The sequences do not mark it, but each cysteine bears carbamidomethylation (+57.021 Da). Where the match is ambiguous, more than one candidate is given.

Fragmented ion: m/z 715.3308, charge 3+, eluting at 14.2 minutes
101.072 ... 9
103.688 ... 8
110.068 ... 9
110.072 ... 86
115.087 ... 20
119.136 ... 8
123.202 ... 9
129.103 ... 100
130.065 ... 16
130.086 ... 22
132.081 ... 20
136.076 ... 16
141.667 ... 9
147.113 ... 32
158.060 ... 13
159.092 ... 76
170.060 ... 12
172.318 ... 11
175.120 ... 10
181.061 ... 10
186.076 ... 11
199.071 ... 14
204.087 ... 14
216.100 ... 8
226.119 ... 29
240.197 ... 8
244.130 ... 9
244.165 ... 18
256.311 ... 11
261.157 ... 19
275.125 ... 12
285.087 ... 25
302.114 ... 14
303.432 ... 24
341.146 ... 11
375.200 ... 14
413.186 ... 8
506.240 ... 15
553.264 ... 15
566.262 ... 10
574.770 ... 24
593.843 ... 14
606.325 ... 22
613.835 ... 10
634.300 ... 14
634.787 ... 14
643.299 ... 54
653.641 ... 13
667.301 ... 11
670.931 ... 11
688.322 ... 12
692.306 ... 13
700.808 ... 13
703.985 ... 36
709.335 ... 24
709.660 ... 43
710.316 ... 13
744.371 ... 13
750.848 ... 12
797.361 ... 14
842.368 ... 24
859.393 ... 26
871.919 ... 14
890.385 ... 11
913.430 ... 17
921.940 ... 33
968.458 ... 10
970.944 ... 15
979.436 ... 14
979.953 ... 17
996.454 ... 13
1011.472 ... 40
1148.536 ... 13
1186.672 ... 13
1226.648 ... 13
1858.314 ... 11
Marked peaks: 147.113 y1 | 261.157 y2 | 375.200 y3 | 667.301 y5 | 1011.472 y8 | 506.240 y8 2+ | 1148.536 y9 | 574.770 y9 2+ | 643.299 y10 2+ | 700.808 y11 2+ | 921.940 y15 2+ | 302.114 b2 | 744.371 b6 | 859.393 b7 | 996.454 b8 | 129.103 y1-H2O | 130.086 y1-NH3 | 244.130 y2-NH3 | 566.262 y9-NH3 2+ | 634.300 y10-H2O 2+ | 634.787 y10-NH3 2+ | 692.306 y11-NH3 2+ | 913.430 y15-NH3 2+ | 970.944 y16-NH3 2+ | 842.368 b7-NH3 | 968.458 a8 | 709.335 precursor-H2O 3+ | 709.660 precursor-NH3 3+ | 216.100 internal-TN | 275.125 internal-HH | 110.072 imm(H) | 136.076 imm(Y) | 159.092 imm(W)
Sequences that fit: {"WDTNKVDHHTDKYENNK": "confident"}
Elemental formula: C92H134N28O32; Share of listed intensity explained: 58%; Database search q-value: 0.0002; From protein: Coagulation factor XIII A chain (F13A1, P00488); Organism: Homo sapiens; Measured neutral mass: 2142.971 Da; Residues whose order the peaks leave open: W1-D2, T3-V6, T10-K12, Y13-E14

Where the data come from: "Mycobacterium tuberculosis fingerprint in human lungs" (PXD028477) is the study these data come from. The study's record names Homo sapiens and Mycobacterium tuberculosis H37Rv. Proof-of-concept study testing whether pulmonary tuberculosis can be diagnosed from exhaled breath condensate (EBC) by detecting Mycobacterium tuberculosis lipids, lipoarabinomannan and proteins. Label-free proteomics compared individual EBCs from smear-positive adult TB patients and culture- or smear-positive children with healthy adults, healthy children and adults with bacterial pneumonia, and followed some children during anti-TB treatment. Recorded for this sample: material: exhaled breath condensate; extract: total protein, trypsin digest. The enzyme used for digestion was trypsin. MS instrument: Q Exactive HF-X.